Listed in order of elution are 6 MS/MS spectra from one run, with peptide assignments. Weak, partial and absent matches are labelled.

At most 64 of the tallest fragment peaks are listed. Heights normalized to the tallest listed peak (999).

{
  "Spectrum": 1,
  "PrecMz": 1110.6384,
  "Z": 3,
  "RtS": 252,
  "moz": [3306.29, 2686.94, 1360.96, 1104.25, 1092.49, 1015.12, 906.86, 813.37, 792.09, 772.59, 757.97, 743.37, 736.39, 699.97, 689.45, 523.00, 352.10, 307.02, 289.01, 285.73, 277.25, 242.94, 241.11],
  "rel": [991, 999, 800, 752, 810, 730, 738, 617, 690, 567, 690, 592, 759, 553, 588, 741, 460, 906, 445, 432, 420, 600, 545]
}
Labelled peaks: no ion series assigned
Suggested sequence: no reliable match
Precursor neutral mass: 3328.893 Da

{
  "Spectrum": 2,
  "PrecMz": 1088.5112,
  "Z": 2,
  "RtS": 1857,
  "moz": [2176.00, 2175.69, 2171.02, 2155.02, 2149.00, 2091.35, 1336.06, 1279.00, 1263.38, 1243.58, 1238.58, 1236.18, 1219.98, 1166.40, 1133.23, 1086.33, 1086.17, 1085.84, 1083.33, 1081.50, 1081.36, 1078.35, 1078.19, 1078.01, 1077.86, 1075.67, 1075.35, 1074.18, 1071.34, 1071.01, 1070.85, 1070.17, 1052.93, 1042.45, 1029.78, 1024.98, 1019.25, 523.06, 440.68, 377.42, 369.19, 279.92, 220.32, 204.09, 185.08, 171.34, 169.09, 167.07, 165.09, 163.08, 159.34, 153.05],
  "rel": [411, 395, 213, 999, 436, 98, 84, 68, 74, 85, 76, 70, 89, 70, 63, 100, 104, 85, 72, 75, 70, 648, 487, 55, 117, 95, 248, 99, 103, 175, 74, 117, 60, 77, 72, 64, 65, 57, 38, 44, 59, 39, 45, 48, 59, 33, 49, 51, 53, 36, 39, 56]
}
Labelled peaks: no ion series assigned
Suggested sequence: unidentified
Precursor neutral mass: 2175.008 Da

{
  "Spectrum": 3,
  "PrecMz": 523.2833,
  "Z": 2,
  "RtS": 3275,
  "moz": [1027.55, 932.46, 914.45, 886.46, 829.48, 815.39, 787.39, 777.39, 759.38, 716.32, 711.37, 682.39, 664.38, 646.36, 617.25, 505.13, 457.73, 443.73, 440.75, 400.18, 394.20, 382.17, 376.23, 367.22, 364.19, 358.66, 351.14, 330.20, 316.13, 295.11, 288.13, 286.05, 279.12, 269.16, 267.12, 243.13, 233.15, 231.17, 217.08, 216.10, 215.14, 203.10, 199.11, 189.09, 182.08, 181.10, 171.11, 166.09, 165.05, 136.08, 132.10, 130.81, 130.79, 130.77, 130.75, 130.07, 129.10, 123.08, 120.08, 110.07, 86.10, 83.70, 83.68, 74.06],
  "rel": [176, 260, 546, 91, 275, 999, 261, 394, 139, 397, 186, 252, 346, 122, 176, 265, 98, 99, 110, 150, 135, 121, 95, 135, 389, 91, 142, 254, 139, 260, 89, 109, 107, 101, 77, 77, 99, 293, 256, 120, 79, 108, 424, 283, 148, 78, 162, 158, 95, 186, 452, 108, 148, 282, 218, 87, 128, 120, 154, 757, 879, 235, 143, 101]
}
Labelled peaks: 132.10 y1, 231.17 y2, 829.48 y7, 217.08 b2, 617.25 b5, 716.32 b6, 358.66 b6²⁺, 815.39 b7, 914.45 b8, 189.09 a2, 787.39 a7, 886.46 a8, 86.10 immonium L/I
Suggested sequence: SEEDRVVVI 0.70
Precursor neutral mass: 1044.552 Da

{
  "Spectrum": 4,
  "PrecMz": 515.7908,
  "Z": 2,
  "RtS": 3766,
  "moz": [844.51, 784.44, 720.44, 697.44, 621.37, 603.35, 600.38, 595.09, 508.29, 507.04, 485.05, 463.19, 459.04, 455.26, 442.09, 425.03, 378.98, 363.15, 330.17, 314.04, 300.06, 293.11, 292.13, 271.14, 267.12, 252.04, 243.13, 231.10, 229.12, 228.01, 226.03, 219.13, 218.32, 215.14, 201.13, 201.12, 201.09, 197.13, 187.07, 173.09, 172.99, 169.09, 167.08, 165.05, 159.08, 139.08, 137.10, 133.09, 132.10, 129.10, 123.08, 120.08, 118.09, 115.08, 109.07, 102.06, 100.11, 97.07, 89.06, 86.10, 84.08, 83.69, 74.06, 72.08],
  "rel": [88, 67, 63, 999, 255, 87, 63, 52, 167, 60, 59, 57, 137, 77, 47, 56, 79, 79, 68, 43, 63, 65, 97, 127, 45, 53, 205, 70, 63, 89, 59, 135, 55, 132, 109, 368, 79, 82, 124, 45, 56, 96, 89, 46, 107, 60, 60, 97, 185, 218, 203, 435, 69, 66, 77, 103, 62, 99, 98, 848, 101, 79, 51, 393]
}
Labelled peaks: 118.09 y1, 600.38 y5, 697.44 y6, 844.51 y7, 187.07 b2, 229.12 y2-NH3, 159.08 a2, 72.08 immonium V, 102.06 immonium E, 120.08 immonium F
Suggested sequence: GEFPVRVQV 0.50
Precursor neutral mass: 1029.567 Da

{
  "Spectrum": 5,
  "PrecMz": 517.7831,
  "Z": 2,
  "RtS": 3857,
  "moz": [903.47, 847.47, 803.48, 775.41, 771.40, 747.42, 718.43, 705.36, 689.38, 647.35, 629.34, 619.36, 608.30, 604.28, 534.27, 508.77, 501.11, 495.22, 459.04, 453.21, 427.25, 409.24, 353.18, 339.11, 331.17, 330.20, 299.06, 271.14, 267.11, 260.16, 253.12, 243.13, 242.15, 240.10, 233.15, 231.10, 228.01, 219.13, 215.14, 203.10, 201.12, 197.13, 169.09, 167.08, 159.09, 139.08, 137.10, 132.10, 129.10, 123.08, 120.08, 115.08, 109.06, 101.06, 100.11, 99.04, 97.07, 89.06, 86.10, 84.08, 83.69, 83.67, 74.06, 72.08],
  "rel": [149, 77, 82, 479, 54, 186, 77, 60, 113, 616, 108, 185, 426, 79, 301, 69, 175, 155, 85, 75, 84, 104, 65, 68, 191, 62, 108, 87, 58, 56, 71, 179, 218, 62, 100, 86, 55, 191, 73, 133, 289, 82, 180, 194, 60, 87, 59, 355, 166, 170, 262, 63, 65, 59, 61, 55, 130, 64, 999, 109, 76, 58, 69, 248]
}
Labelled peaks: 132.10 y1, 233.15 y2, 330.20 y3, 427.25 y4, 267.11 b2, 495.22 b4, 608.30 b5, 705.36 b6, 353.18 b6²⁺, 215.14 y2-H2O, 409.24 y4-H2O, 508.77 prec-H2O²⁺, 74.06 immonium T, 86.10 immonium L/I
Suggested sequence: HEIDLPPTI 0.90
PTMs: none
Monoisotopic mass: 1033.5444 Da
Precursor neutral mass: 1033.552 Da

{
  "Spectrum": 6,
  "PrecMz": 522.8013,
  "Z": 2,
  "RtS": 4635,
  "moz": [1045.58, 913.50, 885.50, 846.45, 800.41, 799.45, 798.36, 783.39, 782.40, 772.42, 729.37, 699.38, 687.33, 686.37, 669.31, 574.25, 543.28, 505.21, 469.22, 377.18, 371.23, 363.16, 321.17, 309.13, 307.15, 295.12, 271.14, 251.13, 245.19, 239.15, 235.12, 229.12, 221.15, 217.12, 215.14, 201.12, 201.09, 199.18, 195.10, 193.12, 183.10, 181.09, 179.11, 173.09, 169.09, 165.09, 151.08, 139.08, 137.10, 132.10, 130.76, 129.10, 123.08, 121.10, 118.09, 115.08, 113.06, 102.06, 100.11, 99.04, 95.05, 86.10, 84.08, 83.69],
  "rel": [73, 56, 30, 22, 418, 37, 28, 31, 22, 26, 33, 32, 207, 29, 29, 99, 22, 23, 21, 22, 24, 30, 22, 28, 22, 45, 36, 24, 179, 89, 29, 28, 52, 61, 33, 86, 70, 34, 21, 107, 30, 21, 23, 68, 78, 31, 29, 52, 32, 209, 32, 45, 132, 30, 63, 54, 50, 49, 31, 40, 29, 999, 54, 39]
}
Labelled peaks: 132.10 y1, 245.19 y2, 201.12 b2, 543.28 b5, 800.41 b8, 913.50 b9, 782.40 b8-H2O, 783.39 b8-NH3, 772.42 a8, 885.50 a9, 229.12 internal DI, 371.23 internal IVSA, 86.10 immonium L/I
Suggested sequence: TVNDIVSALL 0.90; or KESNDLLLI 0.05
Different peptides fit this precursor.
PTMs: none
Monoisotopic mass: 1043.5863 Da
Precursor neutral mass: 1043.588 Da

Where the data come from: The sample under study is from Homo sapiens. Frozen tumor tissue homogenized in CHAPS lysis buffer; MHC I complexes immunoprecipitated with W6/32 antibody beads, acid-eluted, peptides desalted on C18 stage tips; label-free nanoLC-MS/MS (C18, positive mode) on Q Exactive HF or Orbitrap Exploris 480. Recorded for this sample: material: lung tumor tissue; clinical group: non-small cell lung carcinoma; extract: MHC class I immunoprecipitation (W6/32), eluted peptides. Data were acquired on peptides that had not been treated with a protease.